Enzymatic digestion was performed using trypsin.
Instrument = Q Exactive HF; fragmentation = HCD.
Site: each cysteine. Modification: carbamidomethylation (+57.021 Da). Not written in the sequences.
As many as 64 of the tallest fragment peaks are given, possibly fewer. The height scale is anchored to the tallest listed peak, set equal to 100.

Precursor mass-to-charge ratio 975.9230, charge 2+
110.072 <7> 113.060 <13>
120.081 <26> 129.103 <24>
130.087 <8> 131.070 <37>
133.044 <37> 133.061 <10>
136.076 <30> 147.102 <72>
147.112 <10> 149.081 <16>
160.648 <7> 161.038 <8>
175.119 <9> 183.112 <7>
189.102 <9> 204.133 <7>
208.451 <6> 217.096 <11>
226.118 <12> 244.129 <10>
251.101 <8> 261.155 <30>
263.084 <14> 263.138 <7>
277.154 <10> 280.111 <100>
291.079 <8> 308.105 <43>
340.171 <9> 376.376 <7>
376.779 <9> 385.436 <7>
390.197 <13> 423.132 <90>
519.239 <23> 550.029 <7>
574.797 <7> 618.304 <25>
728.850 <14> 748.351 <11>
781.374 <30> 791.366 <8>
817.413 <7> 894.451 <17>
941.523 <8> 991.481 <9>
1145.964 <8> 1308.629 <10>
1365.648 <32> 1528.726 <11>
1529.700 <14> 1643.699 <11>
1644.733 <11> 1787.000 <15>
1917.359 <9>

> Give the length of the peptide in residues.
Its length is 16 residues.

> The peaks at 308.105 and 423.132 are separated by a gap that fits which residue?
The gap is 115.027, which matches aspartate (D), residue mass 115.027.

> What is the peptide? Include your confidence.
CFDYGADEVLYVEENK [secure, 99%]

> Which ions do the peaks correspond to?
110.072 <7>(none) 113.060 <13>(none)
120.081 <26>(Imm-F) 129.103 <24>(y1-H2O)
130.087 <8>(y1-NH3) 131.070 <37>(none)
133.044 <37>(a1) 133.061 <10>(none)
136.076 <30>(Imm-Y) 147.102 <72>(none)
147.112 <10>(y1) 149.081 <16>(none)
160.648 <7>(none) 161.038 <8>(none)
175.119 <9>(none) 183.112 <7>(none)
189.102 <9>(none) 204.133 <7>(none)
208.451 <6>(none) 217.096 <11>(none)
226.118 <12>(none) 244.129 <10>(y2-NH3)
251.101 <8>(none) 261.155 <30>(y2)
263.084 <14>(none) 263.138 <7>(internal YV)
277.154 <10>(internal LY) 280.111 <100>(a2)
291.079 <8>(none) 308.105 <43>(b2)
340.171 <9>(none) 376.376 <7>(none)
376.779 <9>(none) 385.436 <7>(none)
390.197 <13>(y3) 423.132 <90>(b3)
519.239 <23>(y4) 550.029 <7>(none)
574.797 <7>(none) 618.304 <25>(y5)
728.850 <14>(none) 748.351 <11>(none)
781.374 <30>(y6) 791.366 <8>(none)
817.413 <7>(none) 894.451 <17>(y7)
941.523 <8>(none) 991.481 <9>(none)
1145.964 <8>(none) 1308.629 <10>(y11)
1365.648 <32>(y12) 1528.726 <11>(none)
1529.700 <14>(none) 1643.699 <11>(none)
1644.733 <11>(none) 1787.000 <15>(none)
1917.359 <9>(none)

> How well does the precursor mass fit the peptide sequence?
Calculation gives m/z 975.9249, hence an error of -2.0 ppm.

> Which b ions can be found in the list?
b2 and b3.

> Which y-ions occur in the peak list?
y1, y2, y3, y4, y5, y6, y7, y11 and y12.

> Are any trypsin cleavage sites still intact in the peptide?
It has none.